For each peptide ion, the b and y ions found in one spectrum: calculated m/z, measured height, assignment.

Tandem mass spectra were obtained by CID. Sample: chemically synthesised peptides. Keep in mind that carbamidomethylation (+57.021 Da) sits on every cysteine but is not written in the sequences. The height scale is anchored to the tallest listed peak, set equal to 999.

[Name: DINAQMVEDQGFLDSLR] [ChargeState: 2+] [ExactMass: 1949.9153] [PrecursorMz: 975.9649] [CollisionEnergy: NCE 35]
mz	Relative	assignment
288.203	20	y2
343.161	60	b3
375.235	210	y3
414.198	120	b4
490.262	380	y4
525.764	30	y9 2+
542.257	90	b5
603.346	480	y5
639.820	30	y11 2+
673.297	250	b6
705.340	10	y12 2+
750.414	260	y6
769.369	60	y13 2+
772.366	320	b7
804.888	50	y14 2+
807.436	749	y7
861.909	140	y15 2+
901.408	210	b8
918.451	150	y16 2+
935.495	320	y8
1016.435	100	b9
1050.521	579	y9
1144.494	220	b10
1179.564	999	y10
1201.515	130	b11
1278.632	529	y11
1348.584	190	b12
1409.673	340	y12
1461.668	160	b13
1537.732	90	y13
1576.695	90	b14
1608.769	40	y14
1663.727	30	b15
1776.811	40	b16

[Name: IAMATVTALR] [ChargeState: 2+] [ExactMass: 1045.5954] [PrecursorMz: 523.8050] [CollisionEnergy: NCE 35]
mz	Relative	assignment
175.119	120	y1
185.128	230	b2
288.203	170	y2
316.169	210	b3
330.706	20	y6 2+
359.240	400	y3
387.206	260	b4
431.744	529	y8 2+
460.288	819	y4
467.263	80	y9 2+
488.254	230	b5
559.356	549	y5
587.322	290	b6
660.404	999	y6
688.370	130	b7
731.441	639	y7
759.407	70	b8
862.482	909	y8
872.491	70	b9
933.519	150	y9

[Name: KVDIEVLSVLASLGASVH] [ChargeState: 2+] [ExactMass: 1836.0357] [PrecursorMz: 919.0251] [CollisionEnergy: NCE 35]
mz	Relative	assignment
342.177	120	y3
343.198	70	b3
413.214	90	y4
456.282	70	b4
470.236	310	y5
583.320	210	y6
584.353	70	b11 2+
585.324	140	b5
627.869	20	b12 2+
670.352	629	y7
684.393	320	b6
691.388	10	y14 2+
712.922	30	b14 2+
741.389	759	y8
747.930	10	y15 2+
791.956	10	b16 2+
797.477	619	b7
854.473	999	y9
884.509	270	b8
953.541	360	y10
983.577	589	b9
1040.573	919	y11
1096.661	579	b10
1153.658	599	y12
1167.698	500	b11
1252.726	300	y13
1254.730	220	b12
1367.814	200	b13
1381.769	220	y14
1424.836	100	b14
1494.853	120	y15
1495.873	220	b15
1582.905	50	b16
1609.880	100	y16
1681.974	110	b17
1708.948	30	y17

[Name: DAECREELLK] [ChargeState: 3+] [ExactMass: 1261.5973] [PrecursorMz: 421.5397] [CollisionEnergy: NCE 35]
mz	Relative	assignment
147.113	60	y1
187.071	110	b2
251.665	10	y4 2+
260.197	30	y2
316.114	40	b3
373.281	60	y3
381.148	30	b6 2+
394.237	90	y6 2+
445.669	20	b7 2+
474.253	310	y7 2+
476.145	20	b4
502.324	50	y4
538.774	999	y8 2+
558.753	50	b9 2+
574.292	70	y9 2+
631.366	20	y5
632.246	10	b5

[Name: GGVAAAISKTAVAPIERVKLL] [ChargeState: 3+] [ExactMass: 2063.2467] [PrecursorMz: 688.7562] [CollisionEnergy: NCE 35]
mz	Relative	assignment
214.119	50	b3
245.186	70	y2
285.156	50	b4
356.193	70	b5
373.281	30	y3
379.250	20	y6 2+
427.230	160	b6
428.748	70	b10 2+
435.792	20	y7 2+
464.267	40	b11 2+
472.349	30	y4
484.319	609	y8 2+
513.801	130	b12 2+
519.837	360	y9 2+
540.314	210	b7
549.319	180	b13 2+
569.371	80	y10 2+
597.846	60	b14 2+
604.890	80	y11 2+
627.346	140	b8
628.450	100	y5
654.388	60	b15 2+
655.414	130	y12 2+
718.909	30	b16 2+
719.461	120	y13 2+
755.441	60	b9
757.493	160	y6
762.977	400	y14 2+
796.960	90	b17 2+
819.519	500	y15 2+
846.494	150	b18 2+
855.038	759	y16 2+
856.489	240	b10
870.577	110	y7
890.556	609	y17 2+
910.541	839	b19 2+
926.075	400	y18 2+
927.526	380	b11
967.083	220	b20 2+
967.630	999	y8
975.609	50	y19 2+
1004.120	20	y20 2+
1026.594	160	b12
1038.667	200	y9
1097.631	340	b13
1137.735	50	y10
1208.772	10	y11
1309.820	10	y12